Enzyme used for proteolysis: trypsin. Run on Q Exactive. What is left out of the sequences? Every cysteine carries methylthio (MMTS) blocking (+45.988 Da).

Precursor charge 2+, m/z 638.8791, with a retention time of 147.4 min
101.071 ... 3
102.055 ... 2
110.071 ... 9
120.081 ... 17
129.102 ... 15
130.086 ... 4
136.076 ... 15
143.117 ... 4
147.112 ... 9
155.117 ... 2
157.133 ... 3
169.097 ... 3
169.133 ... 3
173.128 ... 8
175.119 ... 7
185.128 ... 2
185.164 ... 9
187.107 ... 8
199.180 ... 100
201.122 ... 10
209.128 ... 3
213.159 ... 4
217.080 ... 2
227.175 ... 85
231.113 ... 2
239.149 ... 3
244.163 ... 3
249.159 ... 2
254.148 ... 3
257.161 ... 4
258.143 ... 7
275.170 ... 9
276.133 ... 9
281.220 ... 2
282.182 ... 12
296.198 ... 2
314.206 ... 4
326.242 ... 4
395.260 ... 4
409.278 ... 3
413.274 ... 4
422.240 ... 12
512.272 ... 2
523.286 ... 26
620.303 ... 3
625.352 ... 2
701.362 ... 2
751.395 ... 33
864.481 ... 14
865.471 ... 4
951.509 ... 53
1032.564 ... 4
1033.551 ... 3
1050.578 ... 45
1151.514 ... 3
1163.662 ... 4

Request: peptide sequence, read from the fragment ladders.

Precursor (2+) at m/z 638.8791: neutral mass 1275.744 Da.

y-ion series, C-terminus onward, starting at 19.018 (water plus a proton):
y1 147.112: +128.094 = K
y2 275.170: +128.058 = Q
y3 422.240: +147.070 = F
y4 523.286: +101.046 = T
y6 751.395: +228.109 = a mass that would fit D + L/I, or E + V, or M + P
y7 864.481: +113.086 = L/I
y8 951.509: +87.028 = S
y9 1050.578: +99.069 = V
y10 1163.662: +113.084 = L/I
From the final y ion to the full peptide (MH+): 113.09 = L/I

We read the b series from the N-terminus, starting from a proton (1.007):
b2 227.175: +226.168 = perhaps L/I + L/I
b3 326.242: +99.067 = V
b4 413.274: +87.032 = S

The steps fix LLVSL<228.109>TFQK, where a mass stands for residues that they leave open. Each L may be isoleucine.

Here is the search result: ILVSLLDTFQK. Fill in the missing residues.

228.109: LD, 228.111 by calculation
Calculated mass 1275.744 Da; observed 1275.744 Da.

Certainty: 99%
Assigned peaks:
mz,ion
147.11,y1
275.17,y2
422.24,y3
523.29,y4
751.40,y6
864.48,y7
951.51,y8
1050.58,y9
1163.66,y10
227.18,b2
326.24,b3
413.27,b4
129.10,y1-H2O
130.09,y1-NH3
257.16,y2-H2O
258.14,y2-NH3
620.30,y5-H2O
1032.56,y9-H2O
1033.55,y9-NH3
395.26,b4-H2O
199.18,a2
169.10,internal VS-H2O
173.13,internal SL-CO
185.16,internal LV-CO
187.11,internal VS
201.12,internal SL
213.16,internal LV
217.08,internal DT
276.13,internal FQ
296.20,internal SLL-H2O
314.21,internal SLL
101.07,immonium Q
120.08,immonium F